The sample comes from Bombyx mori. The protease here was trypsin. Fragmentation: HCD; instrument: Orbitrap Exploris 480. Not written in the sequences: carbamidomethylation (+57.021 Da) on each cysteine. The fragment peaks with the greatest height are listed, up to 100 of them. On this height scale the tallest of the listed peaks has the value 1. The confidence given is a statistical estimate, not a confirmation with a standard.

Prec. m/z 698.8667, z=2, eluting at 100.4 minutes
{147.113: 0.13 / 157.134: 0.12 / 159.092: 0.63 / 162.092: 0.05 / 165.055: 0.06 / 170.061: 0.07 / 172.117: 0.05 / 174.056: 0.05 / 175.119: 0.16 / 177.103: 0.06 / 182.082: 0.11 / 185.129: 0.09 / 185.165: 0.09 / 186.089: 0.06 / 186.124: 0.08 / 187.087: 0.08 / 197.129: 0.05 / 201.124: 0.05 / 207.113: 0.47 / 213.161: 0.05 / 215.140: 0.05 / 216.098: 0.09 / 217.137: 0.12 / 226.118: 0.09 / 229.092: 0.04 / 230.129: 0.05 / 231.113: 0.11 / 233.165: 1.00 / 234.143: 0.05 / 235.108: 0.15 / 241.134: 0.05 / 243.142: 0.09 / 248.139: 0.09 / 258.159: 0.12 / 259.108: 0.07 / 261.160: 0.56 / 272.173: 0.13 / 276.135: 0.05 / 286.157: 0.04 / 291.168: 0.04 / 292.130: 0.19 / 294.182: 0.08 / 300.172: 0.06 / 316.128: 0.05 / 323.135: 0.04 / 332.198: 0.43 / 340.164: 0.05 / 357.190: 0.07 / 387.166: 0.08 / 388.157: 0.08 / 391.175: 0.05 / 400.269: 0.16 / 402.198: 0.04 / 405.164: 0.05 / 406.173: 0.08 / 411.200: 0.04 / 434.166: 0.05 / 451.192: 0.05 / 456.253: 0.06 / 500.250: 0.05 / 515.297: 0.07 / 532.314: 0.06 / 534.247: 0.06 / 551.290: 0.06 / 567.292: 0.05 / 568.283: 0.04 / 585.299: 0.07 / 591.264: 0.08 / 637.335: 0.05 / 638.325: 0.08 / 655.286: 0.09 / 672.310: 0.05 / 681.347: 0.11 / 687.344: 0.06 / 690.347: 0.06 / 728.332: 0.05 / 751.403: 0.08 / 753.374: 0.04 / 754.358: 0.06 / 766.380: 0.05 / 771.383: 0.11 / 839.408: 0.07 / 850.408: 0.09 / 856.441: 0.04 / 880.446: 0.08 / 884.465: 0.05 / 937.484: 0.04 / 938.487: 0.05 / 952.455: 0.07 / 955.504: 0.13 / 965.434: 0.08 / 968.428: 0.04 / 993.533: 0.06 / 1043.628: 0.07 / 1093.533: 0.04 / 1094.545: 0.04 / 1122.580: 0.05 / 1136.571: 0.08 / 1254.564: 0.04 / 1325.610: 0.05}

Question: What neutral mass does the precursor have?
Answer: 1395.719 Da, calculated as (m/z − 1.00728) × 2.

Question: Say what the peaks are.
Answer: y1 +Y at 182.082; y5 at 637.335; y6 +E at 766.380; y7 +W at 952.455; y9 +AL at 1136.571; b2 +FI at 261.160; b3 +A at 332.198; b7-H2O at 856.441; a2 at 233.165; int NNK at 357.190; int ALWE at 500.250; W immonium at 159.092

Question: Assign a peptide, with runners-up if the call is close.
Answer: {"FIALWENNKVY": 0.99}